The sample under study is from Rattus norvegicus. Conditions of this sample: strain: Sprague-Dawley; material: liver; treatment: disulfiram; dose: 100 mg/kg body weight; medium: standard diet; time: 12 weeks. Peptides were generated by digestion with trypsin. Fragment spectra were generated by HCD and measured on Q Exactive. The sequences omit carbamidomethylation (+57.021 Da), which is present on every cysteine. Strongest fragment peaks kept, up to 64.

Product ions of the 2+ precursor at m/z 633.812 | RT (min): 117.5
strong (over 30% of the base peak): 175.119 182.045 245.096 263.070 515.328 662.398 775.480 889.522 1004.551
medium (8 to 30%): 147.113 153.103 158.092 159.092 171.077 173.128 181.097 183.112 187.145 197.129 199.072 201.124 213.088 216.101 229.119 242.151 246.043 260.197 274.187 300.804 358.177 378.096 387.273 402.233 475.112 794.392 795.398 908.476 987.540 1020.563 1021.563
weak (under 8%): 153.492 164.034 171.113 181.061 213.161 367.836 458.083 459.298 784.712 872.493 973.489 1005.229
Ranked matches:
  DM(ox)DNLFQLVR (confidence 99%)
Molecular formula: C54H87N15O18S
Monoisotopic mass: 1265.6074 Da
Intensity explained: 51%
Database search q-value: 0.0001
Matched peaks: y1 at 175.119, y2 at 274.187, y3 at 387.273, y4 at 515.328, y5 at 662.398, y6 at 775.480, y7 at 889.522, y8 at 1004.551, b2 at 263.070, b3 at 378.096, y1-NH3 at 158.092, y7-NH3 at 872.493, b2-CH4SO at 199.072, b4-NH3 at 475.112, LV internal at 213.161, QL internal at 242.151